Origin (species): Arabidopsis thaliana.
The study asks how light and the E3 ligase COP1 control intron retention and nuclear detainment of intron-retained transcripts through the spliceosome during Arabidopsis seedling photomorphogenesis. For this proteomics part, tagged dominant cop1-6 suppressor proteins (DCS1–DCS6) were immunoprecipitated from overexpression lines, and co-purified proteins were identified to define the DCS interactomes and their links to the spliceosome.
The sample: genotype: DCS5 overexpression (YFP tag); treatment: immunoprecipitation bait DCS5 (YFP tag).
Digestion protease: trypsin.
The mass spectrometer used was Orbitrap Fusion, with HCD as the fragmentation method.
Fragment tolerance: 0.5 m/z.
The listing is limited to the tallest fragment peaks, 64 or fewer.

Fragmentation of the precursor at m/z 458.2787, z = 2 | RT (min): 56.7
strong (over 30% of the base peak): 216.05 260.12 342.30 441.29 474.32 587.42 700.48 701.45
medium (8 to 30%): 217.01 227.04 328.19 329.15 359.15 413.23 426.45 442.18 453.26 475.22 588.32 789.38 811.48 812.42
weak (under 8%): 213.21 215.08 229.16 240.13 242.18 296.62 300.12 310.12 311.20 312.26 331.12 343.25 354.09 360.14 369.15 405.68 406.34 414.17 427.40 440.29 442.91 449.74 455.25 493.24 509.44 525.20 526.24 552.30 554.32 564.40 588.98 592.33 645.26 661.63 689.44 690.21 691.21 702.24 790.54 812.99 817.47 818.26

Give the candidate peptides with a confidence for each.
SQLLDVLK (99%)

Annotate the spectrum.
y2 +LK at 260.12, y3 +V at 359.15, y4 +D at 474.32, y5 +L at 587.42, y6 +L at 700.48, b2 +SQ at 216.05, y2-H2O at 242.18, y7-NH3 at 811.48, b3-H2O at 311.20, y3 M+1 at 360.14, y4 M+1 at 475.22, y5 M+1 at 588.32, y6 M+1 at 701.45, y7-NH3 M+1 at 812.42

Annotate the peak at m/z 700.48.
Identity of m/z 700.48: y6 - the last 6 residues (LLDVLK), charge 1+.